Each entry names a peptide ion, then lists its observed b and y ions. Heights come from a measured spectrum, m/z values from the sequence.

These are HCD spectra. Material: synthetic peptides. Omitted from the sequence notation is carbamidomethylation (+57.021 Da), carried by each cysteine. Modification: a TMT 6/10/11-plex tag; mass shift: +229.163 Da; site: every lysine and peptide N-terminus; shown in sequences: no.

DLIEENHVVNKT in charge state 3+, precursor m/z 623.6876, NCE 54
1) 345.197 : 100 (b1)
2) 458.281 : 65 (b2)
3) 477.323 : 4 (y2)
4) 571.365 : 29 (b3)
5) 591.366 : 4 (y3)
6) 690.435 : 3 (y4)
7) 700.408 : 24 (b4)
8) 829.450 : 8 (b5)
9) 943.493 : 3 (b6)

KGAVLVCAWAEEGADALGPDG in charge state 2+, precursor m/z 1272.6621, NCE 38
1) 191.066 : 6 (y2)
2) 288.119 : 100 (y3)
3) 345.140 : 67 (y4)
4) 458.225 : 13 (y5)
5) 587.428 : 56 (b1)
6) 644.450 : 15 (b2)
7) 715.487 : 56 (b3)
8) 757.950 : 50 (b10 2+)
9) 814.555 : 81 (b4)
10) 822.471 : 37 (b11 2+)
11) 886.992 : 11 (b12 2+)
12) 915.503 : 17 (b13 2+)
13) 927.639 : 85 (b5)
14) 1008.535 : 17 (b15 2+)
15) 1026.708 : 67 (b6)
16) 1186.738 : 30 (b7)
17) 1257.775 : 39 (b8)
18) 1514.892 : 9 (b10)

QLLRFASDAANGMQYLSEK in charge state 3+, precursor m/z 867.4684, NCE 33
1) 120.081 : 8 (imm F)
2) 358.229 : 7 (b1)
3) 370.753 : 3 (b4 2+)
4) 376.276 : 34 (y1)
5) 471.313 : 5 (b2)
6) 505.318 : 13 (y2)
7) 580.835 : 31 (b8 2+)
8) 584.397 : 5 (b3)
9) 592.350 : 42 (y3)
10) 616.353 : 7 (b9 2+)
11) 651.872 : 7 (b10 2+)
12) 705.434 : 23 (y4)
13) 708.893 : 12 (b11 2+)
14) 737.404 : 31 (b12 2+)
15) 802.924 : 11 (b13 2+)
16) 868.498 : 100 (y5)
17) 948.485 : 7 (b15 2+)
18) 996.556 : 9 (y6)
19) 1122.088 : 3 (y18 2+)
20) 1160.662 : 10 (b8)
21) 1184.618 : 4 (y8)
22) 1231.700 : 3 (b9)
23) 1302.737 : 4 (b10)
24) 1416.780 : 3 (b11)
25) 1440.735 : 4 (y11)
26) 1473.801 : 4 (b12)

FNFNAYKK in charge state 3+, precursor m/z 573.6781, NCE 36
1) 367.270 : 10 (y2 2+)
2) 376.276 : 70 (y1)
3) 377.239 : 38 (b1)
4) 448.802 : 18 (y3 2+)
5) 484.321 : 43 (y4 2+)
6) 491.282 : 40 (b2)
7) 541.342 : 39 (y5 2+)
8) 614.876 : 39 (y6 2+)
9) 638.350 : 21 (b3)
10) 671.898 : 100 (y7 2+)
11) 733.534 : 20 (y2)
12) 752.393 : 37 (b4)
13) 823.430 : 34 (b5)
14) 896.597 : 17 (y3)
15) 967.634 : 12 (y4)
16) 986.493 : 14 (b6)
17) 1081.677 : 11 (y5)
18) 1228.745 : 5 (y6)

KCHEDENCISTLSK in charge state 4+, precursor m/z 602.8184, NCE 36
1) 288.700 : 1 (y3 2+)
2) 338.525 : 1 (b4 3+)
3) 376.276 : 30 (y1)
4) 376.867 : 9 (b5 3+)
5) 419.881 : 9 (b6 3+)
6) 442.762 : 8 (b3 2+)
7) 457.896 : 30 (b7 3+)
8) 463.308 : 100 (y2)
9) 507.284 : 11 (b4 2+)
10) 511.239 : 19 (b8 3+)
11) 564.797 : 34 (b5 2+)
12) 576.392 : 27 (y3)
13) 577.945 : 3 (b10 3+)
14) 587.428 : 2 (b1)
15) 629.319 : 24 (b6 2+)
16) 677.440 : 20 (y4)
17) 678.333 : 4 (b13 3+)
18) 686.340 : 72 (b7 2+)
19) 698.353 : 2 (y10 2+)
20) 747.459 : 2 (b2)
21) 764.472 : 47 (y5)
22) 766.355 : 45 (b8 2+)
23) 822.897 : 7 (b9 2+)
24) 866.413 : 4 (b10 2+)
25) 877.556 : 2 (y6)

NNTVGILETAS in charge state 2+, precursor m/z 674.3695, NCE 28
1) 106.050 : 1 (y1)
2) 177.087 : 3 (y2)
3) 278.135 : 8 (y3)
4) 407.177 : 3 (y4)
5) 520.261 : 2 (y5)
6) 559.304 : 6 (b3)
7) 658.372 : 24 (b4)
8) 715.394 : 33 (b5)
9) 828.478 : 100 (b6)
10) 941.562 : 34 (b7)
11) 1070.604 : 21 (b8)
12) 1171.652 : 4 (b9)

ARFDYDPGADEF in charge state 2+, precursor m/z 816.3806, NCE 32
1) 166.086 : 3 (y1)
2) 457.308 : 1 (b2)
3) 499.251 : 100 (b6 2+)
4) 547.777 : 2 (b7 2+)
5) 576.288 : 6 (b8 2+)
6) 611.806 : 6 (b9 2+)
7) 635.267 : 29 (y6)
8) 669.320 : 35 (b10 2+)
9) 719.404 : 10 (b4)
10) 733.841 : 15 (b11 2+)
11) 882.467 : 2 (b5)
12) 997.494 : 44 (b6)
13) 1151.568 : 2 (b8)
14) 1222.605 : 2 (b9)
15) 1337.632 : 3 (b10)

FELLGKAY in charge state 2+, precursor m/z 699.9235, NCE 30
1) 377.239 : 37 (b1)
2) 506.281 : 57 (b2)
3) 573.868 : 94 (b6 2+)
4) 609.387 : 100 (b7 2+)
5) 610.376 : 10 (y3)
6) 619.365 : 45 (b3)
7) 667.398 : 63 (y4)
8) 732.449 : 46 (b4)
9) 780.482 : 36 (y5)
10) 789.471 : 10 (b5)
11) 893.566 : 35 (y6)
12) 1022.608 : 28 (y7)

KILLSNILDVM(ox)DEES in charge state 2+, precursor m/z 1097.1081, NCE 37
1) 106.050 : 1 (y1)
2) 587.428 : 22 (b1)
3) 620.923 : 45 (b7 2+)
4) 677.465 : 16 (b8 2+)
5) 700.512 : 15 (b2)
6) 734.979 : 100 (b9 2+)
7) 784.513 : 5 (b10 2+)
8) 813.596 : 19 (b3)
9) 926.680 : 13 (b4)
10) 1013.712 : 6 (b5)
11) 1127.755 : 24 (b6)
12) 1240.839 : 9 (b7)
13) 1353.923 : 4 (b8)
14) 1468.950 : 10 (b9)

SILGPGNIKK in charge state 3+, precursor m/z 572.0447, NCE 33
1) 317.202 : 34 (b1)
2) 367.270 : 8 (y2 2+)
3) 376.276 : 34 (y1)
4) 423.812 : 12 (y3 2+)
5) 430.286 : 33 (b2)
6) 480.834 : 11 (y4 2+)
7) 543.370 : 40 (b3)
8) 557.871 : 54 (y6 2+)
9) 586.382 : 100 (y7 2+)
10) 600.392 : 30 (b4)
11) 642.924 : 71 (y8 2+)
12) 669.929 : 22 (b9 2+)
13) 699.466 : 30 (y9 2+)
14) 733.534 : 10 (y2)
15) 754.466 : 4 (b6)
16) 868.509 : 8 (b7)
17) 1017.682 : 2 (y5)
18) 1114.735 : 3 (y6)
19) 1171.756 : 4 (y7)

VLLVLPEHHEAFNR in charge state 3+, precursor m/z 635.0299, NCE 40
1) 175.119 : 19 (y1)
2) 289.162 : 3 (y2)
3) 329.239 : 28 (b1)
4) 387.188 : 15 (y6 2+)
5) 436.230 : 5 (y3)
6) 442.323 : 54 (b2)
7) 455.718 : 8 (y7 2+)
8) 507.267 : 29 (y4)
9) 520.239 : 1 (y8 2+)
10) 555.407 : 100 (b3)
11) 565.860 : 1 (b8 2+)
12) 568.765 : 6 (y9 2+)
13) 634.390 : 7 (b9 2+)
14) 636.310 : 38 (y5)
15) 654.475 : 75 (b4)
16) 698.911 : 2 (b10 2+)
17) 767.559 : 30 (b5)
18) 773.369 : 41 (y6)
19) 910.428 : 14 (y7)
20) 993.655 : 7 (b7)
21) 1039.470 : 6 (y8)
22) 1136.523 : 22 (y9)
23) 1249.607 : 3 (y10)
24) 1348.676 : 2 (y11)

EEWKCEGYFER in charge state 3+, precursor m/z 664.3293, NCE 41
1) 175.119 : 100 (y1)
2) 226.119 : 3 (y3 2+)
3) 304.162 : 9 (y2)
4) 359.213 : 39 (b1)
5) 451.230 : 6 (y3)
6) 488.255 : 38 (b2)
7) 516.300 : 22 (b4 2+)
8) 596.315 : 11 (b5 2+)
9) 614.293 : 6 (y4)
10) 659.327 : 4 (y8 2+)
11) 660.837 : 16 (b6 2+)
12) 671.315 : 43 (y5)
13) 674.335 : 16 (b3)
14) 689.347 : 50 (b7 2+)
15) 752.366 : 11 (y9 2+)
16) 770.879 : 18 (b8 2+)
17) 800.357 : 8 (y6)
18) 816.888 : 9 (y10 2+)
19) 844.413 : 4 (b9 2+)
20) 960.388 : 20 (y7)

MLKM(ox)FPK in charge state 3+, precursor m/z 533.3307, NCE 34
1) 237.168 : 5 (y2 2+)
2) 361.211 : 30 (b1)
3) 376.276 : 17 (y1)
4) 416.280 : 40 (b3 2+)
5) 473.328 : 100 (y2)
6) 474.295 : 13 (b2)
7) 489.798 : 24 (b4 2+)
8) 562.849 : 12 (y5 2+)
9) 563.332 : 35 (b5 2+)
10) 611.858 : 2 (b6 2+)
11) 619.391 : 17 (y6 2+)
12) 620.397 : 21 (y3)
13) 767.432 : 3 (y4)
14) 831.553 : 2 (b3)
15) 1222.709 : 5 (b6)